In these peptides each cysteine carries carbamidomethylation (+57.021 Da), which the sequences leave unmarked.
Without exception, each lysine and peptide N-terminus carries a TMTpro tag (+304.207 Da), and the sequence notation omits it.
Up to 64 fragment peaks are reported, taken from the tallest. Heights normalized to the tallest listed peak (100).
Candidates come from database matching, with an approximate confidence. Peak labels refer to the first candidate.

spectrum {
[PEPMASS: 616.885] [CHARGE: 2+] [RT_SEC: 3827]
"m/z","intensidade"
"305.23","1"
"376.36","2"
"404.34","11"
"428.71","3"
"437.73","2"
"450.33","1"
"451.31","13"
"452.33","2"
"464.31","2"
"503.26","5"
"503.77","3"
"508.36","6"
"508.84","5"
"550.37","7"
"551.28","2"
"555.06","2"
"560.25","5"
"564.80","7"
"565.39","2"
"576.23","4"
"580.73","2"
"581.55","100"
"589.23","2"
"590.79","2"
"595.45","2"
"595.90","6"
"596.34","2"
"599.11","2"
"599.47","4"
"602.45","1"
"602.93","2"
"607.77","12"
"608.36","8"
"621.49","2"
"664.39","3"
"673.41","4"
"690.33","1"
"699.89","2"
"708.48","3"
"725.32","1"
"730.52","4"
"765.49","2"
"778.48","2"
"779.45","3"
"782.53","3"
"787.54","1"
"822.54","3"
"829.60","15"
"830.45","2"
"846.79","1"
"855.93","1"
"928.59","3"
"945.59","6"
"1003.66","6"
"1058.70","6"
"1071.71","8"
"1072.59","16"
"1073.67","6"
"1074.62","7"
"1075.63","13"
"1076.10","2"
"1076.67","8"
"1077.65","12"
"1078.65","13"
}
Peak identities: {"376.36": "a1", "404.34": "b1", "503.26": "b2", "607.77": "prec-H2O++", "730.52": "y7", "829.60": "y8", "830.45": "y8 isotope", "928.59": "b7-NH3", "945.59": "b7", "1058.70": "b8"}
Sequence: VVGINSAIR (confidence 99%)
Modifications: only the fixed ones; Molecular formula: C48[13C]7H98N14[15N]2O15; Explained intensity: 17%; Cleavages seen: 4 of 8; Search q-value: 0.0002; Source protein: Putative protease (KY5_5256, A0A291QFL8); Neutral mass: 1231.755 Da

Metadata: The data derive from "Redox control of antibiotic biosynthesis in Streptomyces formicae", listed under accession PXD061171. Taxon: Streptomyces formicae. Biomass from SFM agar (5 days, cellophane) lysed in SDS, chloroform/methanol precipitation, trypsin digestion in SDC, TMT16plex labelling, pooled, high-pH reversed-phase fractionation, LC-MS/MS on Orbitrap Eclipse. Sample details: material: whole-cell biomass; medium: SFM agar; time: 5 days growth. Proteins were subjected to digestion with trypsin. How were the spectra acquired? On Orbitrap Eclipse, using CID. Fragment m/z values are accurate only to about 0.5.